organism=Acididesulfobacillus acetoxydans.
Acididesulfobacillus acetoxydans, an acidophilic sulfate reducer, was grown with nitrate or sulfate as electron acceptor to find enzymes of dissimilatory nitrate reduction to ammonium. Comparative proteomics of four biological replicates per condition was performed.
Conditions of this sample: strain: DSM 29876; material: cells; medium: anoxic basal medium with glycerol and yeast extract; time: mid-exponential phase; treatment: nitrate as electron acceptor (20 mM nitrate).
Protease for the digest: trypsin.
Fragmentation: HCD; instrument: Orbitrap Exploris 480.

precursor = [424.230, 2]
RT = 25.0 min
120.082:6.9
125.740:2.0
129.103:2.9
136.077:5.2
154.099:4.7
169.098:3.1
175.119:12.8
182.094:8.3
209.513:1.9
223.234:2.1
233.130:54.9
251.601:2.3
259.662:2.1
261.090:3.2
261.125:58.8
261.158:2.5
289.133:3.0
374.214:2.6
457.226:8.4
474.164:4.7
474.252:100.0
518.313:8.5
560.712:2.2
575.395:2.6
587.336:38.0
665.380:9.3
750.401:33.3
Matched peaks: {"y1+": 175.119, "y4+": 474.252, "y5+": 587.336, "y6+": 750.401, "b2+": 261.125, "y2-NH3+": 289.133, "y4-NH3+": 457.226, "a2+": 233.130, "int. PA": 169.098, "Y immonium": 136.077}
Plausible peptides:
1) PYIPAMR	0.98
PTMs: none
Explained intensity: 82%
Bonds covered: 4 of 6
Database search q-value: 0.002
From protein: Bifunctional enzyme IspD/IspF (ispDF, A0A8S0W1W6)
Protein positions: 415-421
Protein's organism: Acididesulfobacillus acetoxydans
Measured neutral mass: 846.445 Da
Termini: one end was not made by the enzyme